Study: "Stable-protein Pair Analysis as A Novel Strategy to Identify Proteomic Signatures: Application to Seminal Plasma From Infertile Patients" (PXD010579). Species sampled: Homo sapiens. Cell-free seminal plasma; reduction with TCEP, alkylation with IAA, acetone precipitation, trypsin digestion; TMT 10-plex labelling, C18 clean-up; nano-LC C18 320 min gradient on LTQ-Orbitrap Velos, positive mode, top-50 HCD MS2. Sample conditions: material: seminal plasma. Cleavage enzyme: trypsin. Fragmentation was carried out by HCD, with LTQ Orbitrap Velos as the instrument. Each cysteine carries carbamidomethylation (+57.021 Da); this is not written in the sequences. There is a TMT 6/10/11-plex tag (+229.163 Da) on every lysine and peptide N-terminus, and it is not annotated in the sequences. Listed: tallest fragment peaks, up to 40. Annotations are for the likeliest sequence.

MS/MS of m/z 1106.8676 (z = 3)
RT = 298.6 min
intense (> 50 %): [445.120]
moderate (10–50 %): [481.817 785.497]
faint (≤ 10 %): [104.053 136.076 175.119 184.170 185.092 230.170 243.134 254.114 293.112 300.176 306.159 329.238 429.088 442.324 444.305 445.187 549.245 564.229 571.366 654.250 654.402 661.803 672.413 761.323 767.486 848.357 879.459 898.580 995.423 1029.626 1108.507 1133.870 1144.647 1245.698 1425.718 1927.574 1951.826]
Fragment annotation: y1+ 175.119; y2+ 306.159; y4+ 549.245; y6+ 761.323; y7+ 848.357; y8+ 995.423; y9+ 1108.507; b1+ 329.238; b2+ 442.324; b3+ 571.366; b4+ 672.413; b5+ 785.497; b6+ 898.580; b7+ 1029.626; b8+ 1144.647; b9+ 1245.698; b4-H2O+ 654.402; b5-H2O+ 767.486; internal PSSYE 564.229; immonium M 104.053; immonium Y 136.076; tag ion 230.170
Proposed peptides:
1) VIETLLMDTPSSYEAAMELFSPDQDMR - confident
Elemental formula: C141[13C]4H229N32[15N]O49S3 | Error: +3.0 ppm | Share of listed intensity explained: 35% | Backbone bonds with an ion: 16 of 26 | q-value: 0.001 | Order not fixed by the main ion series: P10-E18, P22-D23, Q24-D25